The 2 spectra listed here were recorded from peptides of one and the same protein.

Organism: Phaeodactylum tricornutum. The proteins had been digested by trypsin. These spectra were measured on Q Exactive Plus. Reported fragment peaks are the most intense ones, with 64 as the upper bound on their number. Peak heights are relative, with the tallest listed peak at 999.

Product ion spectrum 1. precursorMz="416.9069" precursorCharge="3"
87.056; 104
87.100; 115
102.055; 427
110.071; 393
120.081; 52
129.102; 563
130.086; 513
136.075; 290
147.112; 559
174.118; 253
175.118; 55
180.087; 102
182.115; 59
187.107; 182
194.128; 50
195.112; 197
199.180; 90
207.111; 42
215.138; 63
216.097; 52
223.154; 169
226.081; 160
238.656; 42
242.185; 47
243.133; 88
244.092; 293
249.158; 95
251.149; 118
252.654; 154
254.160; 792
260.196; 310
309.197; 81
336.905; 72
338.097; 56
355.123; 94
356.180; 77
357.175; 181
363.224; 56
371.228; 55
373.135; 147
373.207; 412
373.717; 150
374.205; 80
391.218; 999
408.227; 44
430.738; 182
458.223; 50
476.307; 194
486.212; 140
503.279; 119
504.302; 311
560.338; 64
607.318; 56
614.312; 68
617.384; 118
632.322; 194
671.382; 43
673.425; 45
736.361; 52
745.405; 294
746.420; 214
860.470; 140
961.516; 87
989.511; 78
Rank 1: RPHILENEIK
Confidence: 99%
Alternative assignments: n/a
What each peak is: 391.218: b(3) | 254.160: b(2) | 129.102: y(1)-H2O | 147.112: y(1) | 130.086: y(1)-NH3 | 102.055: imm(E) | 373.207: y(6)²⁺ | 110.071: imm(H) | 504.302: b(4) | 260.196: y(2) | 745.405: y(6) | 244.092: EN internal | 746.420: b(6) | 476.307: a(4) | 632.322: y(5) | 187.107: b(3)-H2O²⁺ | 430.738: b(7)²⁺ | 357.175: LEN internal | 223.154: HI-CO internal | 226.081: EN-H2O internal | 252.654: b(4)²⁺ | 373.717: b(6)²⁺ | 373.135: ENE internal | 860.470: b(7) | 503.279: y(4) | 251.149: HI internal | 617.384: b(5) | 87.056: imm(N) | 355.123: ENE-H2O internal | 243.133: LE internal | 961.516: a(8) | 309.197: b(5)²⁺ | 989.511: b(8) | 614.312: y(5)-H2O | 215.138: LE-CO internal | 363.224: a(3) | 371.228: y(3)-H2O | 216.097: EN-CO internal | 242.185: y(2)-H2O

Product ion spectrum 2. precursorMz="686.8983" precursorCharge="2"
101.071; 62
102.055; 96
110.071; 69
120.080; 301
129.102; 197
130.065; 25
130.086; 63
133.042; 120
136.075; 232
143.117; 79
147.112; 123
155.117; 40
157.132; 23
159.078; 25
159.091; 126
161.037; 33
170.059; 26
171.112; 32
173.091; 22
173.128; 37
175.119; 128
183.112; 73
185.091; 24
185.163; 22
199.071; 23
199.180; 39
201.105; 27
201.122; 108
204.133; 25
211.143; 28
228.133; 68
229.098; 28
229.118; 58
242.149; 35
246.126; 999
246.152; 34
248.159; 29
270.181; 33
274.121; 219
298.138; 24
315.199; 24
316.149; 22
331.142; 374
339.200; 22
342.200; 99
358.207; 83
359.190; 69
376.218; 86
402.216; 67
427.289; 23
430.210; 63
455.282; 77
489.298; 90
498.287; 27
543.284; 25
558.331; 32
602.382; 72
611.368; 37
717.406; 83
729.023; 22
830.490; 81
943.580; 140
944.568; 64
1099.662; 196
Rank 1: C[Carbamidomethyl]IGVLLDLIQTK
Confidence: 99%
Alternative assignments: n/a
What each peak is: 246.126: a(2) | 331.142: b(3) | 274.121: b(2) | 129.102: y(1)-H2O | 1099.662: y(10) | 943.580: y(8) | 147.112: y(1) | 133.042: a(1) | 201.122: LD-CO internal | 342.200: LLD internal | 489.298: y(4) | 376.218: y(3) | 358.207: y(3)-H2O | 717.406: y(6) | 830.490: y(7) | 143.117: IG-CO internal | 455.282: LLDL internal | 602.382: y(5) | 359.190: y(3)-NH3 | 402.216: a(4) | 430.210: b(4) | 130.086: y(1)-NH3 | 101.071: imm(Q) | 229.118: LD internal | 242.149: IQ internal | 270.181: IGV internal | 171.112: IG internal | 248.159: y(2) | 543.284: b(5)

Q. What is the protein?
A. Beta-adaptin appendage C-terminal subdomain domain-containing protein (PtAP1/2beta, B7S4C6).

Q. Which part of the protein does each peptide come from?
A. RPHILENEIK (318-327), CIGVLLDLIQTK (396-407).

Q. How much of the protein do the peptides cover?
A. In residues: 22 of 890, or 2%.